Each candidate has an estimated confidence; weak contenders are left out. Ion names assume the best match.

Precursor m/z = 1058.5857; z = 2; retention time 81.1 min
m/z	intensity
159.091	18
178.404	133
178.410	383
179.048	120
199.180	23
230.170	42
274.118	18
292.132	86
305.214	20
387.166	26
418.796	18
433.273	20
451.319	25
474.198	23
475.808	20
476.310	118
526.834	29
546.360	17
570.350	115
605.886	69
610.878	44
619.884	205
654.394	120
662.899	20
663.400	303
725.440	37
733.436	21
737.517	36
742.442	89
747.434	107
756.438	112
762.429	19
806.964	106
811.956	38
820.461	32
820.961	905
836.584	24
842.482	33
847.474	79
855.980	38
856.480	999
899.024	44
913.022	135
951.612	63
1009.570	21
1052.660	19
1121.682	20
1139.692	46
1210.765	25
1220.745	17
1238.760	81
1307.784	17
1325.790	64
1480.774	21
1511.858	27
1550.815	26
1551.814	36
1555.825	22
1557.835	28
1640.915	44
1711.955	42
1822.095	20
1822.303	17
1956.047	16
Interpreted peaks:
* 179.048 = y1 +C[Carbamidomethyl]
* 292.132 = y2 +I
* 737.517 = b1 +[TMTpro]-K[TMTpro]
* 836.584 = b2 +V
* 951.612 = b3 +D
* 1052.660 = b4 +T
* 1139.692 = b5 +S
* 1238.760 = b6 +V
* 619.884 = b6²⁺
* 1325.790 = b7 +S
* 663.400 = b7²⁺
* 1511.858 = b8 +W
* 756.438 = b8²⁺
* 1640.915 = b9 +E
* 820.961 = b9²⁺
* 1711.955 = b10 +A
* 856.480 = b10²⁺
* 913.022 = b11²⁺ +L
* 1121.682 = b5-H2O
* 1220.745 = b6-H2O
* 610.878 = b6-H2O²⁺
* 1307.784 = b7-H2O
* 654.394 = b7-H2O²⁺
* 747.434 = b8-H2O²⁺
* 811.956 = b9-H2O²⁺
* 847.474 = b10-H2O²⁺
* 1210.765 = a6
* 274.118 = internal SW
* 387.166 = internal WEA
* 474.198 = internal SWEA
* 159.091 = W immonium
* 305.214 = whole tag
ID: [TMTpro]-K[TMTpro]VDTSVSWEALIC[Carbamidomethyl]
ID confidence: 99%
PTMs: a TMTpro tag on the N-terminus, a TMTpro tag on K1 and carbamidomethylation on C13
Formula: C82[13C]14H156N18[15N]4O28S
Explained intensity: 70%
Backbone bonds with an ion: 12 of 12
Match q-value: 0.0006
Measured neutral mass: 2115.157 Da
Cleavage: one end was not made by the enzyme

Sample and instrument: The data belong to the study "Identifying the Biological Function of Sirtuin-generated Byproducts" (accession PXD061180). The sample is from Homo sapiens. The sample: strain: HCT116; material: cell lysate; extract: soluble fraction after 48-58 °C heat gradient; multiplexed treatments: water control, O-acetyl-ADP-ribose, ADP-ribose, nicotinamide, NAD, AMP (1 mM each). The proteins were cleaved with trypsin. For these measurements the instrument was Orbitrap Fusion Lumos and fragmentation was done by HCD.